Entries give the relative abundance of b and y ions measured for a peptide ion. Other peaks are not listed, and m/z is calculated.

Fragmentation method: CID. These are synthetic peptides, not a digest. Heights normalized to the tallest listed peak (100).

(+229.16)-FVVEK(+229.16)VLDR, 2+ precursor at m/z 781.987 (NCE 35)
290.146 2 y2
377.239 22 b1
403.230 2 y3
430.282 4 y5++
476.307 16 b2
502.298 4 y4
531.342 6 b5++
544.337 2 y7++
575.375 12 b3
580.876 14 b6++
593.871 3 y8++
637.418 15 b7++
694.931 100 b8++
704.418 81 b4
859.556 27 y5
988.599 13 y6
1061.676 6 b5
1087.667 23 y7
1160.744 7 b6
1186.736 20 y8
1273.828 6 b7
1388.855 96 b8

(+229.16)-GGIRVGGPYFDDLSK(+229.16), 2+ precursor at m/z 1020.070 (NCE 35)
376.276 18 y1
457.297 2 b3
462.285 2 b8++
463.308 11 y2
558.792 6 y7++
576.392 72 y3
613.398 8 b4
617.351 3 b10++
674.864 25 b11++
691.419 79 y4
712.467 2 b5
732.378 32 b12++
769.488 8 b6
788.920 5 b13++
791.925 3 y12++
806.446 10 y5
826.510 5 b7
832.436 6 b14++
848.467 4 y13++
876.978 5 y14++
923.562 3 b8
953.514 10 y6
1086.626 2 b9
1116.578 3 y7
1213.630 8 y8
1233.694 4 b10
1270.652 5 y9
1327.673 13 y10
1348.721 100 b11
1426.742 10 y11
1463.748 93 b12
1576.832 6 b13
1582.843 1 y12
1663.864 7 b14

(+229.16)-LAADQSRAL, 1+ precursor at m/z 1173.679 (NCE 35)
343.254 2 b1
359.240 1 y3
414.291 5 b2
446.272 2 y4
485.328 5 b3
574.331 100 y5
600.355 30 b4
689.358 6 y6
728.414 10 b5
760.395 2 y7
815.446 7 b6
831.432 4 y8
971.547 37 b7
1042.584 19 b8

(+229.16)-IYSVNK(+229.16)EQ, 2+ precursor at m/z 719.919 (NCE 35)
343.254 24 b1
506.318 15 b2
548.795 3 y7++
582.363 29 b6++
593.350 11 b3
633.377 24 y3
646.884 100 b7++
692.418 17 b4
747.420 18 y4
806.461 7 b5
846.488 10 y5
933.520 24 y6
1096.584 51 y7

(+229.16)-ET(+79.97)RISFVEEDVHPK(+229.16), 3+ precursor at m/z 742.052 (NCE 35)
305.697 1 y3++
355.232 1 y4++
376.276 4 y1
473.328 17 y2
571.794 2 b7++
610.387 4 y3
636.315 2 b8++
664.856 1 y9++
700.837 1 b9++
709.456 100 y4
758.350 7 b10++
807.884 5 b11++
809.412 2 b4
842.965 2 y12++
876.414 10 b12++
924.940 2 b13++
1142.581 1 b7
1328.705 1 y9